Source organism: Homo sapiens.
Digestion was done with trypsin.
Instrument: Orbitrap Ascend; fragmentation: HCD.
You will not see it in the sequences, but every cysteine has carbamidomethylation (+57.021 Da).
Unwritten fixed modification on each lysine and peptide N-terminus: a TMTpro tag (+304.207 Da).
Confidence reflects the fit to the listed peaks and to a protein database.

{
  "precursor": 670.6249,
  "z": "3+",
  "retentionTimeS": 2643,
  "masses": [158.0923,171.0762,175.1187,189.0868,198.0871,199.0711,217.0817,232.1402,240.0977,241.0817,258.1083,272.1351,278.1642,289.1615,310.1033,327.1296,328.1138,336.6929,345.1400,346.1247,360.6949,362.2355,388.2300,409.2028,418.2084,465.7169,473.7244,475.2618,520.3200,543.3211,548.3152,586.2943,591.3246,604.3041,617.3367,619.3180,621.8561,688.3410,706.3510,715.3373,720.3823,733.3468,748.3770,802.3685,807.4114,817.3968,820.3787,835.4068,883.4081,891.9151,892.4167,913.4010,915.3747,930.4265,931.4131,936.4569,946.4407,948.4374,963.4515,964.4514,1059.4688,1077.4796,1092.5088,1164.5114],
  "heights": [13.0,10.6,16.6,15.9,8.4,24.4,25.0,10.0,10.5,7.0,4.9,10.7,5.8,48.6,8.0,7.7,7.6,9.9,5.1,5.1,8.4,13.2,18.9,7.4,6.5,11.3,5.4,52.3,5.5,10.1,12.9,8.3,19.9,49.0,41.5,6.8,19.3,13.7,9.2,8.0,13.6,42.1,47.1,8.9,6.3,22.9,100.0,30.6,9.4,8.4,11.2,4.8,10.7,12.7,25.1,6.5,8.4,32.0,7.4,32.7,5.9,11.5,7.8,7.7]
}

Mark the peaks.
y8 = 820.3787, y5 = 475.2618, y6 = 604.3041, y3 = 289.1615, b4-H3PO4 = 748.3770, y7 = 733.3468, b3-H3PO4 = 617.3367, b6-H3PO4 = 964.4514, y9 = 948.4374, b5-H3PO4 = 835.4068, y9-NH3 = 931.4131, int(SE) = 217.0817, int(SE-H2O) = 199.0711, y4 = 388.2300, y1 = 175.1187, int(SE-CO) = 189.0868, b1 = 362.2355, y1-NH3 = 158.0923, b2 = 548.3152, y9-H2O = 930.4265, y10 = 1077.4796, y9-H2O++ = 465.7169, y3-NH3 = 272.1351, b5-H2O = 915.3747, int(EQ-H2O) = 240.0977, y2 = 232.1402, y8-H2O = 802.3685, y6-H2O = 586.2943, y7-H2O = 715.3373, b7-H3PO4 = 1092.5088, y11 = 1164.5114, int(SEQ-H2O) = 327.1296, int(SEE-H2O) = 328.1138, y10-H2O = 1059.4688, a2 = 520.3200, int(SEE) = 346.1247, int(SEQ) = 345.1400, int(EQ) = 258.1083

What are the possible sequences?
1. GWS(ph)MSEQSEESVGGR [0.99]

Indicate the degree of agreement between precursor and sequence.
The computed m/z is 670.6247; the error is therefore +0.3 ppm.

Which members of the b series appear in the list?
b1 and b2.